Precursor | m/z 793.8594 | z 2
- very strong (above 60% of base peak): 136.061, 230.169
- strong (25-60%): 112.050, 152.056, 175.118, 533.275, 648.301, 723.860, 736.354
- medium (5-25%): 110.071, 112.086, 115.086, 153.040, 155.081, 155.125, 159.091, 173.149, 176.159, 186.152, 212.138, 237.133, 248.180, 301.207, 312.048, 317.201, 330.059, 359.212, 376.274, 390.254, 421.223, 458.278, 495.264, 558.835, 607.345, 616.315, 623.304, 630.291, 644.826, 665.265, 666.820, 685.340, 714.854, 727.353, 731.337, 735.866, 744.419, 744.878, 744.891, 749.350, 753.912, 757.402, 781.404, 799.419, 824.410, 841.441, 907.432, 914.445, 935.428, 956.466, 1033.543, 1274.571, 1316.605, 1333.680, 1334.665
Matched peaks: y1 +R (175.118), b1 +(tmt)-S (317.201), b3 +TD (533.275), b4 +D (648.301), b5 +T (749.350), b6 +W (935.428), b9(2+) +PRG (623.304), y7-98 (841.441), y7-98(2+) (421.223), y8-98 (956.466), b4-18 (630.291), b5-18 (731.337), a2 (390.254), a6 (907.432), imm(R-17) (112.086), imm(W) (159.091), whole tag (230.169)
Candidate peptides: {"(tmt)-STDDTWPRGS(ph)R": "confident, 99%"}
Formula: C60[13C]4H101N19[15N]O25P | Calculated monoisotopic mass: 1585.7089 Da | Precursor mass error: -2.9 ppm | Matched intensity: 33% | Protein match: Rab11 family-interacting protein 5 (RAB11FIP5, Q9BXF6) | Position in protein: 382-392 | Measured neutral mass: 1585.704 Da | Order taken from the database: T2-D3, P7-G9

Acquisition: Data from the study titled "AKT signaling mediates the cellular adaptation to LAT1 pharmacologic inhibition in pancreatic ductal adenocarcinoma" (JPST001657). Derived from Homo sapiens. Enzyme: trypsin. The instrument in this experiment was Q Exactive.